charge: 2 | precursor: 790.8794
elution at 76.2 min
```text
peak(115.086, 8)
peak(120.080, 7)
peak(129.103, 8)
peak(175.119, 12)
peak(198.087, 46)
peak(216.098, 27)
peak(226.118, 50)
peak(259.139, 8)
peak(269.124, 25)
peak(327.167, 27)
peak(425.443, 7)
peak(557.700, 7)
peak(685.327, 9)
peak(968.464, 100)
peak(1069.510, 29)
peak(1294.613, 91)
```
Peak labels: [(120.080, "immonium F"), (175.119, "y1+"), (198.087, "b3-H2O+"), (216.098, "b3+"), (226.118, "int(PQ)"), (269.124, "b4-H2O+"), (327.167, "int(PQT)"), (685.327, "y5+"), (968.464, "y7+"), (1069.510, "y8+"), (1294.613, "y10+")]
Match: AGSAPQTPWFFSER, 0.90
Formula: C73H101N19O21; Precursor error: +1.5 ppm; Intensity explained: 92%; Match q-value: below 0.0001; Neutral mass: 1579.744 Da

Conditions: The sample was prepared from Microbacterium sp. Sample conditions: strain: HG3. Digestion protease: trypsin. The peptides were measured on Q Exactive HF.